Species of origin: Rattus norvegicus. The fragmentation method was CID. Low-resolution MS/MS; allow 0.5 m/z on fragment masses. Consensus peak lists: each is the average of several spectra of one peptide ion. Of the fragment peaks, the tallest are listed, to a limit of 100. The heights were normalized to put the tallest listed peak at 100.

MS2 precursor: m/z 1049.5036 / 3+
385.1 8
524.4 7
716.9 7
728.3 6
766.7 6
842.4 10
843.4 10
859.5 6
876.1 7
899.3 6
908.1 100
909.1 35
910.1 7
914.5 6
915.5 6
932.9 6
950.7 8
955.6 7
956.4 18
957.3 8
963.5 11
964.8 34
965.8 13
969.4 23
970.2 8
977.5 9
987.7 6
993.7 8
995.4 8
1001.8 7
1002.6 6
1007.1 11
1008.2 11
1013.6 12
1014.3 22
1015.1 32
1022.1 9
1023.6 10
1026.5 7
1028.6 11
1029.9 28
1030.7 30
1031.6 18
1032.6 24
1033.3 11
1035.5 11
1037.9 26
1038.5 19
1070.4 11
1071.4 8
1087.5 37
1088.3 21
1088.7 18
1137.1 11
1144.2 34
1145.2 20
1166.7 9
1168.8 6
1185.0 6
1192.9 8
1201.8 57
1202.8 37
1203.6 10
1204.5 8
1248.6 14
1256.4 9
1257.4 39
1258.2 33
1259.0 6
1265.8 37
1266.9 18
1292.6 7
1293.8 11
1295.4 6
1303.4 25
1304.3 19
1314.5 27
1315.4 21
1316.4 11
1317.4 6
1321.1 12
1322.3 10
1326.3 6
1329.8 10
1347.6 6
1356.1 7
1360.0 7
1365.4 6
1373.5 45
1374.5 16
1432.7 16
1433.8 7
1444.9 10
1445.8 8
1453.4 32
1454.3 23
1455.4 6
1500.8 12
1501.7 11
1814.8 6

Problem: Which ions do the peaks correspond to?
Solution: y(4) (524.4) | y(7) +KFD (914.5) | y(8) +N (1028.6) | y(11) +QEF (1432.7) | y(11)^2 (716.9) | y(12)^2 +V (766.7) | y(13)^2 +W (859.5) | y(14) +P (1814.8) | y(14)^2 (908.1) | y(15)^2 +L (964.8) | y(16)^2 +M (1029.9) | y(17)^2 +D (1087.5) | y(18)^2 +L (1144.2) | y(19)^2 +D (1201.8) | y(20)^2 +Q (1265.8) | y(21)^2 +Q (1329.8) | y(22)^2 +S (1373.5) | y(23)^2 +C[+57.0215] (1453.4) | y(23)^3 (969.4) | y(24)^3 +L (1007.1) | b(3)-17 (385.1) | b(6)-17 (728.3) | b(7)-18 (842.4) | b(8)-17 (956.4) | b(9)-18 (1070.4) | b(11)-18 (1314.5) | b(16)-18^2 (977.5) | b(24)^2 or y(24)-18^2 (1500.8) | b(8)-17 M+1 (957.3) | b(11)-18 M+1 (1315.4) | y(11) M+1 (1433.8)

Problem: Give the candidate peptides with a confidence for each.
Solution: QLC[+57.0215]SQQDLDMLPWVQEFNKFDLYTK
Posterior probability: 99%
Other possibilities: n/a

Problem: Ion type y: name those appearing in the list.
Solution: y4, y7, y8, y11, y12, y13, y14, y15, y16, y17, y18, y19, y20, y21, y22, y23 and y24.

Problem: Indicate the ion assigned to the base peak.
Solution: That's y(14)^2 at m/z 908.1, in other words the last 14 residues (PWVQEFNKFDLYTK), charge 2+.

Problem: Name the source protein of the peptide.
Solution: Inositol oxygenase (Miox, Q9QXN4), residues 233 to 257.

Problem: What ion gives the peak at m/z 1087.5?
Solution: It is y(17)^2 at m/z 1087.5: the last 17 residues (DMLPWVQEFNKFDLYTK), charge 2+.